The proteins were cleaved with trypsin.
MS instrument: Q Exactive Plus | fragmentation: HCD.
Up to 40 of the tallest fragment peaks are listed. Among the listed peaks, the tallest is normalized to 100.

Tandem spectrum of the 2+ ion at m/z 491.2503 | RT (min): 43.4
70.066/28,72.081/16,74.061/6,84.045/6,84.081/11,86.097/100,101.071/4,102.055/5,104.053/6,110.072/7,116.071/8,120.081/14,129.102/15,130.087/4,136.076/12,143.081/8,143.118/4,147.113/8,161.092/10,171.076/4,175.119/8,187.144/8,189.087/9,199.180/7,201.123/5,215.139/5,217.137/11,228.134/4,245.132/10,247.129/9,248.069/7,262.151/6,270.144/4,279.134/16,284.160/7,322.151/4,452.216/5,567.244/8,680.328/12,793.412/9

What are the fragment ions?
m/z 147.11: y1
m/z 452.22: y4
m/z 567.24: y5
m/z 680.33: y6
m/z 793.41: y7
m/z 189.09: b2
m/z 129.10: y1-H2O
m/z 130.09: y1-NH3
m/z 171.08: b2-H2O
m/z 284.16: b3-H2O
m/z 161.09: a2
m/z 187.14: TL-CO internal
m/z 215.14: TL internal
m/z 74.06: imm. T
m/z 84.08: imm. K-NH3
m/z 86.10: imm. L/I
m/z 104.05: imm. M

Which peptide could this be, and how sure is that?
STLIDMSSK
P(correct): 0.99

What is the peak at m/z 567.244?
Ion y5 is the peak at m/z 567.244: the last 5 residues (DMSSK), charge 1+.

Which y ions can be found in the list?
y1, y4, y5, y6 and y7.